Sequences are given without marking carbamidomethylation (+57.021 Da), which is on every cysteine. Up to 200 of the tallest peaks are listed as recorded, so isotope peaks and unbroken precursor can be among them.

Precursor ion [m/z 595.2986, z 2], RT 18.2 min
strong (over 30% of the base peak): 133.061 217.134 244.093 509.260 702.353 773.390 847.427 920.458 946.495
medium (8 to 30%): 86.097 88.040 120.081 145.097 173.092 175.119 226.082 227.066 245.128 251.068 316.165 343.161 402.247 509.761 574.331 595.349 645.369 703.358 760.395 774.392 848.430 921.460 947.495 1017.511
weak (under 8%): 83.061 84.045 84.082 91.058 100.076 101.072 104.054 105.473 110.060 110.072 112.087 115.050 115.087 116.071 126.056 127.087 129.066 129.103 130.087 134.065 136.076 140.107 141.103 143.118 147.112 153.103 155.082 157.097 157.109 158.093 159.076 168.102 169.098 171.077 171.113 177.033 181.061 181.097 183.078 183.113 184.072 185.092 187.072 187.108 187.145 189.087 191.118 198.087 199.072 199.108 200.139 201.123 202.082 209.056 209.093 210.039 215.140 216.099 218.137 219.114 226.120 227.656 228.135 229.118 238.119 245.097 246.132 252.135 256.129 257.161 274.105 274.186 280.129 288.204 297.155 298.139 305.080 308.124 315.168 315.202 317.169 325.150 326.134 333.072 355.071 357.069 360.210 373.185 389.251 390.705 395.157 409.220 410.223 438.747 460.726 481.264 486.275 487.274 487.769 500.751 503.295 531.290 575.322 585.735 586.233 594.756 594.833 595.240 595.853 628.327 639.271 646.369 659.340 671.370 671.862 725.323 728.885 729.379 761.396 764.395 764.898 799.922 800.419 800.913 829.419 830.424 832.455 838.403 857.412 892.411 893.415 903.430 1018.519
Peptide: DQVSDAANTLR (good, 90%)
PTMs: none | Calculated monoisotopic mass: 1188.5735 Da | Intensity explained: 39% | From protein: Uncharacterized protein (MXAN_1366, Q1DCK0) | Location: 122-132 | Species: Myxococcus xanthus | Measured neutral mass: 1188.583 Da
Ions assigned: 175.119 = y1 +R; 288.204 = y2 +L; 389.251 = y3 +T; 503.295 = y4 +N; 574.331 = y5 +A; 645.369 = y6 +A; 760.395 = y7 +D; 847.427 = y8 +S; 946.495 = y9 +V; 244.093 = b2 +DQ; 343.161 = b3 +V; 157.109 = y1-H2O; 158.093 = y1-NH3; 829.419 = y8-H2O; 226.082 = b2-H2O; 227.066 = b2-NH3; 325.150 = b3-H2O; 326.134 = b3-NH3; 88.040 = a1; 216.099 = a2; 315.168 = a3; 274.105 = int(SDA); 84.045 = immonium Q-NH3; 86.097 = immonium L/I; 101.072 = immonium Q; 112.087 = immonium R-NH3; 245.097 = b2 iso1; 646.369 = y6 iso1; 761.396 = y7 iso1; 830.424 = y8-H2O iso1; 848.430 = y8 iso1; 947.495 = y9 iso1

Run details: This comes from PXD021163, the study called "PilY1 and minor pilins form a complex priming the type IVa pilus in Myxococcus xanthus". The sample material stems from Myxococcus xanthus DK 1622. Recorded for this sample: strain: DK1622 derivative. Proteolysis: trypsin. Acquisition instrument: Q Exactive.